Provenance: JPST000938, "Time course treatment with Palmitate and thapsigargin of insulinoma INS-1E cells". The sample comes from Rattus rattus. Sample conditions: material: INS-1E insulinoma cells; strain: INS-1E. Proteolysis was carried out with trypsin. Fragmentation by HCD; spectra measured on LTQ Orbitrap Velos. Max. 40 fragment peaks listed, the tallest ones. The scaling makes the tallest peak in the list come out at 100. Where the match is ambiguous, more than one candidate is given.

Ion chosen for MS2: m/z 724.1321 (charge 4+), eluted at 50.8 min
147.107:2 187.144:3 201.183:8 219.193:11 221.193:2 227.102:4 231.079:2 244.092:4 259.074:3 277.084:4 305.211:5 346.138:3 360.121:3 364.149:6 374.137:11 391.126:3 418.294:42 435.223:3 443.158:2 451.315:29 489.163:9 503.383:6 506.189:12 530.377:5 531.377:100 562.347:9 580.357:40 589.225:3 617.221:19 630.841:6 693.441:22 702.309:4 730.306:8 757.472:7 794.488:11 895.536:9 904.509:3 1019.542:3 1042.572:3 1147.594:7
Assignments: 451.315 (y1 +K[+304.2054]); 580.357 (y2 +E); 693.441 (y3 +L); 794.488 (y4 +T); 895.536 (y5 +T); 1042.572 (y6 +M[+15.9949]); 418.294 (b1 +[+304.2054]-L); 531.377 (b2 +I); 757.472 (b4 +PE); 904.509 (b5 +M[+15.9949]); 1019.542 (b6 +D); 1147.594 (b7 +Q); 562.347 (y2-H2O); 503.383 (a2); 227.102 (int PE); 244.092 (int DQ); 259.074 (int EM[+15.9949]-H2O); 277.084 (int EM[+15.9949]); 346.138 (int FTD-H2O); 364.149 (int FTD); 374.137 (int PEM[+15.9949]); 391.126 (int M[+15.9949]DQ); 489.163 (int PEM[+15.9949]D); 617.221 (int PEM[+15.9949]DQ); 730.306 (int PEM[+15.9949]DQI); 305.211 (tag ion)
Sequence: [+304.2054]-LIPEM[+15.9949]DQIFTDVEM[+15.9949]TTLEK[+304.2054]
Reliability: confident
Close rivals: none found
Modified residues: an iTRAQ 8-plex tag on the N-terminus, oxidation on M5, oxidation on M14 and an iTRAQ 8-plex tag on K19
Monoisotopic mass: 2892.4962 Da
Explained intensity: 85%
Cleavages seen: 12 of 18
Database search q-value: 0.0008
Protein match: Hypoxia up-regulated protein 1 (Hyou1, Q63617)
Location: 841-859
Neutral mass: 2892.499 Da